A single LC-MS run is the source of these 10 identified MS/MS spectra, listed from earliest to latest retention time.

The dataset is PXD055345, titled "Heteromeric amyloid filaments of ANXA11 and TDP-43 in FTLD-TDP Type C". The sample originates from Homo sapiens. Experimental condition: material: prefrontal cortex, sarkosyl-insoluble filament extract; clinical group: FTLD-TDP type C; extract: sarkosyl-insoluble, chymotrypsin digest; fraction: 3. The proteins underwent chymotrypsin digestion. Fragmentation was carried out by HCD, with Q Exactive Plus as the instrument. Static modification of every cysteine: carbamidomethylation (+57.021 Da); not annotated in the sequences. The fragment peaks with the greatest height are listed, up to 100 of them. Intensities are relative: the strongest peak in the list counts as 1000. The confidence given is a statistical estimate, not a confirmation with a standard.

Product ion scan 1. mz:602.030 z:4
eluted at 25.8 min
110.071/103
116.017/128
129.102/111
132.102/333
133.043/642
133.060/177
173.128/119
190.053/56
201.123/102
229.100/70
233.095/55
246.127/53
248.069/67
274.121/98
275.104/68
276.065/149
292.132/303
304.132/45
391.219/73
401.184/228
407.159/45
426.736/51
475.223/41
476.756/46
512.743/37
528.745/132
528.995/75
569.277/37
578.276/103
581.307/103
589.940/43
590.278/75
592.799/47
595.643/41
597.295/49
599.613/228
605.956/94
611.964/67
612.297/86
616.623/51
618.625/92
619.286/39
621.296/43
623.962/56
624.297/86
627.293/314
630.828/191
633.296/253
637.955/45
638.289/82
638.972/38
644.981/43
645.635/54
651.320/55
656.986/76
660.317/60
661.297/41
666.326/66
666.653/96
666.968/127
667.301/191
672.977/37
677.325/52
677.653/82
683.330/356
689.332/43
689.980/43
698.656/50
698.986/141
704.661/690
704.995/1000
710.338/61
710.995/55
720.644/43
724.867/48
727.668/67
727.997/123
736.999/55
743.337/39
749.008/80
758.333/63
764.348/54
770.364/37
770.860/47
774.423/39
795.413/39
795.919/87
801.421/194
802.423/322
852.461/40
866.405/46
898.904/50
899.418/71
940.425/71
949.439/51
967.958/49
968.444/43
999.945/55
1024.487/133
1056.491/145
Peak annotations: Imm-H = 110.07 | y_1 = 132.10 | Imm-C(cam) = 133.04 | a_2 = 173.13 | b_2 = 201.12 | y_2-H2O = 274.12 | y_2 = 292.13 | b_7²⁺ = 391.22 | y_3 = 407.16 | b_8²⁺ = 426.74 | b_15³⁺ = 599.61 | b_16³⁺ = 633.30 | b_17³⁺ = 666.33 | b_18³⁺ = 704.66 | b_18³⁺ isotope = 705.00 | b_13²⁺ = 770.36 | b_13²⁺ isotope = 770.86 | b_8 = 852.46 | b_16-H2O²⁺ = 940.43 | b_16²⁺ = 949.44 | b_18²⁺ = 1056.49
Likeliest peptide: ISHRSTVASCM(ox)HRQETVDCL isolated at M+2 [0.98]
Formula: C95H159N33O34S3

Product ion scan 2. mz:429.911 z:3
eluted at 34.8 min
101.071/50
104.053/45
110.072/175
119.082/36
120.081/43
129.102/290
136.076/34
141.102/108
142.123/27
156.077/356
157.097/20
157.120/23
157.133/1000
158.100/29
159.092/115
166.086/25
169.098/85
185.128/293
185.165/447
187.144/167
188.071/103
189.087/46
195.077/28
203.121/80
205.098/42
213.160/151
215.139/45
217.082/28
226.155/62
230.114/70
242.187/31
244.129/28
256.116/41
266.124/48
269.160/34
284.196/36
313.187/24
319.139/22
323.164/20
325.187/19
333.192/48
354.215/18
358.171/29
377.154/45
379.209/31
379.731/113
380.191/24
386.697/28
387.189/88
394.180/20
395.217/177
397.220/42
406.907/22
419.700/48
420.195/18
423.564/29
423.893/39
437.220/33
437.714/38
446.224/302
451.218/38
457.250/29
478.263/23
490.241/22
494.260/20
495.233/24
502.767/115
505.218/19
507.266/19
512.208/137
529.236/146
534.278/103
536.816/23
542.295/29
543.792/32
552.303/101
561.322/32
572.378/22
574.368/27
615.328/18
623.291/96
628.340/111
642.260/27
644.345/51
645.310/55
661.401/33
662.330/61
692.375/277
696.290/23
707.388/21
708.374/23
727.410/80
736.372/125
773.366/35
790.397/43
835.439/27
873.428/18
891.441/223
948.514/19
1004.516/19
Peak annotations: Imm-Q = 101.07 | Imm-H = 110.07 | y_1 = 156.08 | a_2 = 157.13 | b_2 = 185.13 | int. IV-CO = 185.17 | int. IT-CO = 187.14 | int. IV = 213.16 | int. IT = 215.14 | int. TQ = 230.11 | int. QH = 266.12 | y_2 = 269.16 | b_3 = 284.20 | int. TQQ = 358.17 | y_3-H2O = 379.21 | y_3-NH3 = 380.19 | y_6-NH3²⁺ = 387.19 | int. QQH = 394.18 | y_3 = 397.22 | y_7-H2O²⁺ = 437.22 | y_7-NH3²⁺ = 437.71 | y_7²⁺ = 446.22 | int. TQQH = 495.23 | y_8²⁺ = 502.77 | int. QHQI = 507.27 | y_4 = 534.28 | y_9-NH3²⁺ = 543.79 | y_9²⁺ = 552.30 | y_5-NH3 = 645.31 | y_5 = 662.33 | y_6-NH3 = 773.37 | y_6 = 790.40 | y_7-H2O = 873.43 | y_7 = 891.44
Likeliest peptide: AIVITQQHQIH [0.99]
Formula: C57H94N18O16

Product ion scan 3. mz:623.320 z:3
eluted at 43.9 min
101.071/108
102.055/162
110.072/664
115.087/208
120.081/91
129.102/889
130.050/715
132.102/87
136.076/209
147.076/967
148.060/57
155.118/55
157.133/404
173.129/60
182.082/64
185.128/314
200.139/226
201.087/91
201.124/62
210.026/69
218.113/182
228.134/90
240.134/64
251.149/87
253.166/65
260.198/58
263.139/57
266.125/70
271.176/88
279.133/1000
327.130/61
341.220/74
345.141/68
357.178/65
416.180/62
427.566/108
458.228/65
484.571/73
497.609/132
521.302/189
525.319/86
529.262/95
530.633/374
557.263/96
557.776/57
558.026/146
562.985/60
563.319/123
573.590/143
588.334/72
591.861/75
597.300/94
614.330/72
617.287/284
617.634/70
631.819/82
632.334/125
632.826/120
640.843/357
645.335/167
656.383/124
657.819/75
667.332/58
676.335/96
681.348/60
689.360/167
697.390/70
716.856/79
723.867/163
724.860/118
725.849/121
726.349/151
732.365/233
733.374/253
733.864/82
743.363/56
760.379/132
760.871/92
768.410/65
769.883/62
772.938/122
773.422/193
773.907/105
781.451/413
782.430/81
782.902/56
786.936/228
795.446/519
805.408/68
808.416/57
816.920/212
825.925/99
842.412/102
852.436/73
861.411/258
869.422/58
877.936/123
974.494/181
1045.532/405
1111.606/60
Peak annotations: Imm-Q = 101.07 | Imm-E = 102.06 | Imm-H = 110.07 | y_1-NH3 = 130.05 | y_1 = 147.08 | a_2 = 157.13 | b_2 = 185.13 | y_2-NH3 = 201.09 | y_2 = 218.11 | int. AGDT = 345.14 | b_4 = 357.18 | b_5 = 458.23 | b_6 = 529.26 | b_13²⁺ = 689.36 | b_14-H2O²⁺ = 723.87 | b_16-H2O²⁺ = 816.92 | b_16²⁺ = 825.93 | y_16²⁺ = 842.41 | y_17-NH3²⁺ = 869.42 | y_17²⁺ = 877.94 | b_11 = 1111.61
Likeliest peptide: IAGDTALNKNIHESVSAQ [0.99]
Formula: C78H130N24O29

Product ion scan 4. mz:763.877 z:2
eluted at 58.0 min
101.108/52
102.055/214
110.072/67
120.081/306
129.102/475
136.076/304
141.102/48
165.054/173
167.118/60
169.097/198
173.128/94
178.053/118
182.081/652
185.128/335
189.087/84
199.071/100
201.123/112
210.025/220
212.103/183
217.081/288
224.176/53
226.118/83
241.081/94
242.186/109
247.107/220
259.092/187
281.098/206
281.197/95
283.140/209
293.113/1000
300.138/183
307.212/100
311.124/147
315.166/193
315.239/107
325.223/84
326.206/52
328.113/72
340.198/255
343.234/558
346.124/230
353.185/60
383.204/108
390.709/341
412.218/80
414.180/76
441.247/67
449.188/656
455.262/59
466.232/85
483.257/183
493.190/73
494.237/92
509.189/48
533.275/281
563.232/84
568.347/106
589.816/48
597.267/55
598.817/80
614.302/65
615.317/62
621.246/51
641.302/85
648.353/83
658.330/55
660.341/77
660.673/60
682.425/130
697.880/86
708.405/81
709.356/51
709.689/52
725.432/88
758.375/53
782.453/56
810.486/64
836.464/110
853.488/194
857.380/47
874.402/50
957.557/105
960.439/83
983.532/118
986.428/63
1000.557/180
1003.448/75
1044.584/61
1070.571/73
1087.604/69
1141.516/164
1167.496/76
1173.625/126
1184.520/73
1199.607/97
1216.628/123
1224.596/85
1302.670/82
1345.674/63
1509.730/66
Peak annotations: a_1 = 101.11 | Imm-E = 102.06 | Imm-F = 120.08 | Imm-Y = 136.08 | y_1 = 182.08 | b_2-H2O = 224.18 | int. PGA = 226.12 | b_2 = 242.19 | y_2-H2O = 293.11 | y_2 = 311.12 | a_3 = 315.24 | b_3-H2O = 325.22 | b_3-NH3 = 326.21 | int. SEE-H2O = 328.11 | b_3 = 343.23 | int. SEE = 346.12 | int. PGAR(cit) = 383.20 | int. FSEE = 493.19 | y_4-H2O = 509.19 | b_6 = 568.35 | b_7-NH3 = 708.41 | b_7 = 725.43 | b_8 = 782.45 | b_9-NH3 = 836.46 | b_9 = 853.49 | b_10-NH3 = 983.53 | b_10 = 1000.56 | b_11-NH3 = 1070.57 | y_11-NH3 = 1167.50 | y_11 = 1184.52 | b_12-NH3 = 1199.61 | b_12 = 1216.63 | b_13 = 1345.67
Likeliest peptide: KITPGAR(cit)GAFSEEY [0.90]
Formula: C68H103N17O23

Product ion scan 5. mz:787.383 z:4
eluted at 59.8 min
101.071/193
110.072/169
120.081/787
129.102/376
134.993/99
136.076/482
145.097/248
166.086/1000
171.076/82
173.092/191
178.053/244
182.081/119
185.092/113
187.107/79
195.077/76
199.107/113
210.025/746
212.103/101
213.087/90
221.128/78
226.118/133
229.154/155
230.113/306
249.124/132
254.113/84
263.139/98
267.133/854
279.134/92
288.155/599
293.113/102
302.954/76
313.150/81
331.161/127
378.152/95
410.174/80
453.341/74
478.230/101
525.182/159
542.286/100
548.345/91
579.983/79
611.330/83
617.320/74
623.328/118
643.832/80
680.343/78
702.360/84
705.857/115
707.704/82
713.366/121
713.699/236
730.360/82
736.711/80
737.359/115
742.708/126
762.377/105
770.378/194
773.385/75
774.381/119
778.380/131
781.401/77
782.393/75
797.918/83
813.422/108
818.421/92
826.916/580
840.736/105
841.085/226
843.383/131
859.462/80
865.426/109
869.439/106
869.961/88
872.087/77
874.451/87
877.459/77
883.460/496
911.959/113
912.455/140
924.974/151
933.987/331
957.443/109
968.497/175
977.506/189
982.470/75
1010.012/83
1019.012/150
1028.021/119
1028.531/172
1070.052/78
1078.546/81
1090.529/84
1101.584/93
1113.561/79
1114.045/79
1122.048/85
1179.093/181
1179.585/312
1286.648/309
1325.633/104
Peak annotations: Imm-Q = 101.07 | Imm-H = 110.07 | Imm-F = 120.08 | Imm-Y = 136.08 | a_2 = 145.10 | y_1 = 166.09 | b_2 = 173.09 | int. TQ-H2O = 212.10 | int. TQ = 230.11 | y_2-H2O = 249.12 | y_2 = 267.13 | int. YE = 293.11 | int. TQT-H2O = 313.15 | int. TQT = 331.16 | y_4-H2O = 478.23 | b_13²⁺ = 705.86 | b_14²⁺ = 770.38 | b_15²⁺ = 826.92 | b_23³⁺ = 840.74 | b_8 = 859.46 | b_16-H2O²⁺ = 874.45 | b_16²⁺ = 883.46 | b_17-H2O²⁺ = 924.97 | b_17²⁺ = 933.99 | b_18-H2O²⁺ = 968.50 | b_18²⁺ = 977.51 | b_19-H2O²⁺ = 1019.01 | b_19²⁺ = 1028.02 | b_19²⁺ isotope = 1028.53 | b_20-NH3²⁺ = 1070.05 | b_20²⁺ = 1078.55 | b_10 = 1101.58 | b_21-NH3²⁺ = 1113.56 | b_21²⁺ = 1122.05 | b_22²⁺ = 1179.09 | b_22²⁺ isotope = 1179.59
Likeliest peptide: TATQTRTVNKHGDEIITSTTSNYETQTF isolated at M+2 [0.95]
Formula: C132H210N38O51

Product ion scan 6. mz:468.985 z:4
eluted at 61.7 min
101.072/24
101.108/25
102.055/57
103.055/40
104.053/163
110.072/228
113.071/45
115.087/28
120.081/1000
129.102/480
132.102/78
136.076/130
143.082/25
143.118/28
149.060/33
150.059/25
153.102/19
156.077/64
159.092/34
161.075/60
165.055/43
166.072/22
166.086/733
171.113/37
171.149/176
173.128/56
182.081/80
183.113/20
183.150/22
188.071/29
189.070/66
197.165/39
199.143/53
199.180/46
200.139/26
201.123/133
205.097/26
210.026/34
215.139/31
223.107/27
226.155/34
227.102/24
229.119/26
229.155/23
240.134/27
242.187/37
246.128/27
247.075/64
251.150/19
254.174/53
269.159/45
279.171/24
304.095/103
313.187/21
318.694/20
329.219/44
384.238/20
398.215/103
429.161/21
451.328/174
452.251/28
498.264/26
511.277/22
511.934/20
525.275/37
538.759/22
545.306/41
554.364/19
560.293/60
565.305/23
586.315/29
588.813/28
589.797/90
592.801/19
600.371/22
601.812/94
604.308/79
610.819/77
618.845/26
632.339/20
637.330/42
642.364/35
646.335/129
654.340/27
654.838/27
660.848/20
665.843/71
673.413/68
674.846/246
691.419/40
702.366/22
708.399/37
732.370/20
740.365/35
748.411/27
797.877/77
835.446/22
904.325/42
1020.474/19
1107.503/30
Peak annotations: a_1 = 101.11 | Imm-E = 102.06 | Imm-M = 104.05 | Imm-H = 110.07 | Imm-F = 120.08 | int. GM-CO = 161.08 | y_1 = 166.09 | int. LS-CO = 173.13 | int. LS-H2O = 183.11 | int. GM = 189.07 | int. LS = 201.12 | int. PK = 226.16 | int. PE = 227.10 | int. DI = 229.12 | b_2 = 242.19 | int. MD = 247.08 | y_2 = 279.17 | int. GMD = 304.10 | int. SPK = 313.19 | b_3 = 329.22 | int. PESN(deam) = 429.16 | b_5 = 554.36 | b_10²⁺ = 560.29 | b_11-H2O²⁺ = 601.81 | b_11²⁺ = 610.82 | b_12-H2O²⁺ = 637.33 | b_12²⁺ = 646.34 | b_13-H2O²⁺ = 665.84 | b_6-H2O = 673.41 | b_13²⁺ = 674.85 | b_6 = 691.42 | b_14²⁺ = 740.37 | b_15²⁺ = 797.88
Likeliest peptide: KLSPKHPESN(deam)TAGMDIF [0.95]
Formula: C82H129N21O27S

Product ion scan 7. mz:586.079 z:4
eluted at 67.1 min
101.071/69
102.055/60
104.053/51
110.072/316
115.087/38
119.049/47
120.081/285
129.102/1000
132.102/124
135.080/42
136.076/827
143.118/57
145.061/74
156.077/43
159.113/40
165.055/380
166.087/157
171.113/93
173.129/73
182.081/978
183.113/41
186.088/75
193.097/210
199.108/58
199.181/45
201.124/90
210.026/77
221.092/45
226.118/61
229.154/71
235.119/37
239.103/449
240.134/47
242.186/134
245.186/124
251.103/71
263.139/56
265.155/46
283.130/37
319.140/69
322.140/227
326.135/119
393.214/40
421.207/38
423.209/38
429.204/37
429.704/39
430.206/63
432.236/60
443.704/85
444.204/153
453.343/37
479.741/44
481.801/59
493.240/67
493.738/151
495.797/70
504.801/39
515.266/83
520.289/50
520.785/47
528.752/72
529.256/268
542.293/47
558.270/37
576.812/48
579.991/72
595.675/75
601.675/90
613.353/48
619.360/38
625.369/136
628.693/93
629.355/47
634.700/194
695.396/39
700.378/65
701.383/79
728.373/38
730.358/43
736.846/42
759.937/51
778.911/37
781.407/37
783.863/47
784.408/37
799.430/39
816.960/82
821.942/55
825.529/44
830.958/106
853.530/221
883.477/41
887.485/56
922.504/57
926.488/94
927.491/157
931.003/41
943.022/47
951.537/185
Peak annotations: Imm-Q = 101.07 | Imm-E = 102.06 | Imm-H = 110.07 | Imm-Y = 136.08 | y_1 = 182.08 | y_2-H2O = 221.09 | y_2 = 239.10 | b_2 = 242.19 | b_5-NH3²⁺ = 263.14 | y_3 = 326.14 | y_4-H2O = 421.21 | b_5 = 542.29 | b_16³⁺ = 601.68 | b_11-H2O²⁺ = 625.37 | b_17³⁺ = 634.70 | y_19³⁺ = 700.38 | b_17-NH3²⁺ = 943.02 | b_17²⁺ = 951.54
Likeliest peptide: LKNADELVKQKIHPTSVISGY isolated at M+1 [0.90]
Formula: C105H174N28O32

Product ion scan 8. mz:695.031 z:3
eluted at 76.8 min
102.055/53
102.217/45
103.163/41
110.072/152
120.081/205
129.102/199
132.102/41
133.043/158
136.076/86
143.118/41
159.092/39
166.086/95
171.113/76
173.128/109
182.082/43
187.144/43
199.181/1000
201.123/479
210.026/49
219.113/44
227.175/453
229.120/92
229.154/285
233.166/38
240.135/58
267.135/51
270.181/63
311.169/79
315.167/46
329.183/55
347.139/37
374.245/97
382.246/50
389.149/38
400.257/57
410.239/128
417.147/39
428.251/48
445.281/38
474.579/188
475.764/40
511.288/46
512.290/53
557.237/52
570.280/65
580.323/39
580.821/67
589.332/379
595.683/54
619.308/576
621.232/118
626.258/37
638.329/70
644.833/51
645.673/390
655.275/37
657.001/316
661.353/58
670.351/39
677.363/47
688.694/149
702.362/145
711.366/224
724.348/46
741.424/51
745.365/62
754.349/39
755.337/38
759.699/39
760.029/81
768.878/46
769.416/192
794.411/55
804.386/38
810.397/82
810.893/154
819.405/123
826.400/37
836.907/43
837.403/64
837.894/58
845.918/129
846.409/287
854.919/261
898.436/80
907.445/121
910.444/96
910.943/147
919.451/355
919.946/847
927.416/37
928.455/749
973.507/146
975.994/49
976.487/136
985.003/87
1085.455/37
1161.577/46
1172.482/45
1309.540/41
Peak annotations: Imm-E = 102.06 | Imm-F = 120.08 | y_1 = 166.09 | int. IS-CO = 173.13 | a_2 = 199.18 | int. IS = 201.12 | int. FA = 219.11 | b_2 = 227.18 | b_3 = 374.25 | b_4 = 445.28 | y_9²⁺ = 475.76 | y_16³⁺ = 570.28 | y_11-H2O²⁺ = 580.32 | y_11-NH3²⁺ = 580.82 | y_11²⁺ = 589.33 | y_17³⁺ = 619.31 | y_12-NH3²⁺ = 638.33 | b_11²⁺ = 644.83 | y_18³⁺ = 657.00 | b_6 = 661.35 | precursor-H2O³⁺ = 688.69 | y_13-H2O²⁺ = 702.36 | y_13²⁺ = 711.37 | y_14²⁺ = 768.88 | y_8 = 794.41 | y_15-H2O²⁺ = 810.40 | y_15-NH3²⁺ = 810.89 | y_15²⁺ = 819.41 | y_16-H2O²⁺ = 845.92 | y_16-NH3²⁺ = 846.41 | y_16²⁺ = 854.92 | y_17-H2O²⁺ = 919.45 | y_17-NH3²⁺ = 919.95 | y_17²⁺ = 928.46 | y_18-H2O²⁺ = 975.99 | y_18-NH3²⁺ = 976.49 | y_18²⁺ = 985.00
Likeliest peptide: IIFATDEDARRAISRSGGF isolated at M+1 [0.99]
Formula: C90H144N28O29

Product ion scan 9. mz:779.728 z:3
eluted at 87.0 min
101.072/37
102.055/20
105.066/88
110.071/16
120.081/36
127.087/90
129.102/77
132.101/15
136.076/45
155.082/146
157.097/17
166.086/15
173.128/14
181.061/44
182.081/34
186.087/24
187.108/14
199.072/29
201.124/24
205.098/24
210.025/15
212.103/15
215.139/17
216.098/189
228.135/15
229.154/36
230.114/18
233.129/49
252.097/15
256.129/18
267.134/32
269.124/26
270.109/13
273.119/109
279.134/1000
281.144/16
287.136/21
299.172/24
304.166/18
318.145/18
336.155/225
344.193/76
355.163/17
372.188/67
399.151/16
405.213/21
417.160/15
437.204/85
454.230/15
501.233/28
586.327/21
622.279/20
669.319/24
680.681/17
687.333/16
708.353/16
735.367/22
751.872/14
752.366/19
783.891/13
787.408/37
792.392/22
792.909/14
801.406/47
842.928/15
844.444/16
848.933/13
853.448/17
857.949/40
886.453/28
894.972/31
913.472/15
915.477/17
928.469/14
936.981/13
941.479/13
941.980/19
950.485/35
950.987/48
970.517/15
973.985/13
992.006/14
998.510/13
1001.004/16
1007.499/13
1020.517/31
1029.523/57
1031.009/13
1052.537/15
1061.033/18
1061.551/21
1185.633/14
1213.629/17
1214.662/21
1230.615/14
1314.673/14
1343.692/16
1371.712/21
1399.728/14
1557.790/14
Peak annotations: Imm-Q = 101.07 | Imm-E = 102.06 | int. GP-CO = 127.09 | int. GV-CO = 129.10 | Imm-Y = 136.08 | int. GP = 155.08 | int. GV = 157.10 | y_1 = 182.08 | int. QG = 186.09 | int. SV = 187.11 | b_2-NH3 = 199.07 | int. QT-H2O = 212.10 | b_2 = 216.10 | int. QT = 230.11 | int. TGP = 256.13 | int. GQT-H2O = 269.12 | b_3 = 273.12 | y_2 = 279.13 | int. GQT = 287.14 | int. LGQ = 299.17 | y_3-H2O = 318.15 | y_3 = 336.16 | a_4 = 344.19 | b_4-NH3 = 355.16 | b_4 = 372.19 | int. DDSV = 417.16 | y_4 = 437.20 | b_5 = 501.23 | y_6 = 622.28 | b_7-H2O = 669.32 | b_7 = 687.33 | b_13²⁺ = 708.35 | y_7 = 735.37 | b_14²⁺ = 751.87 | y_14-H2O²⁺ = 752.37 | b_15-H2O²⁺ = 792.39 | b_15²⁺ = 801.41 | b_16-H2O²⁺ = 848.93 | b_16²⁺ = 857.95 | b_17²⁺ = 886.45 | b_18-H2O²⁺ = 941.48 | b_18-NH3²⁺ = 941.98 | b_18²⁺ = 950.49 | b_18²⁺ isotope = 950.99 | y_18-H2O²⁺ = 973.99 | b_19-H2O²⁺ = 992.01 | b_19²⁺ = 1001.00 | b_20-H2O²⁺ = 1020.52 | b_20²⁺ = 1029.52 | y_20²⁺ = 1061.03
Likeliest peptide: SQGVESVKKEIDDSVLGQTGPY isolated at M+1 [0.99]
Formula: C100H162N26O38

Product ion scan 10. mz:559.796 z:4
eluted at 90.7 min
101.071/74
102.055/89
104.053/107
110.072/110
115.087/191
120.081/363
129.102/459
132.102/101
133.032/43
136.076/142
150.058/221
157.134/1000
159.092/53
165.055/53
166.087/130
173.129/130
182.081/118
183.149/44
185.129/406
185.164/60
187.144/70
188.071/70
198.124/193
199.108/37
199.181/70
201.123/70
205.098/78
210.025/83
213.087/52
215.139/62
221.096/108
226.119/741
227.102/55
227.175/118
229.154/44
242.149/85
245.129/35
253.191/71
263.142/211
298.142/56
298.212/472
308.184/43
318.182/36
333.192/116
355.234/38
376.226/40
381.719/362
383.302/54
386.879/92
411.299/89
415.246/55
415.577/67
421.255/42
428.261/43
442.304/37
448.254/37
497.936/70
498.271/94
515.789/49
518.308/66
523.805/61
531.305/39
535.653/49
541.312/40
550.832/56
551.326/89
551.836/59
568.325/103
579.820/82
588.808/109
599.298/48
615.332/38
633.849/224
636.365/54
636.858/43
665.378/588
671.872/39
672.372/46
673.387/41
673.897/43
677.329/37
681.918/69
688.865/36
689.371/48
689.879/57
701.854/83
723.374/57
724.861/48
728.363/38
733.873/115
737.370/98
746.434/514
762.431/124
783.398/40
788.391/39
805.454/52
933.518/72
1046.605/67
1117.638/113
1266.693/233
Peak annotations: Imm-E = 102.06 | Imm-F = 120.08 | Imm-Y = 136.08 | y_1 = 166.09 | a_2 = 173.13 | b_2 = 201.12 | int. PEA = 298.14 | y_5²⁺ = 333.19 | y_6²⁺ = 381.72 | y_3 = 421.26 | b_4 = 442.30 | b_9-H2O²⁺ = 498.27 | y_4 = 568.33 | b_10²⁺ = 588.81 | y_5 = 665.38 | b_12²⁺ = 701.85 | b_13-H2O²⁺ = 728.36 | b_13²⁺ = 737.37 | y_6 = 762.43 | b_7 = 788.39
Likeliest peptide: SLKIECGPKYPEAPPFVRF isolated at M+1 [0.99]
Formula: C105H159N25O27S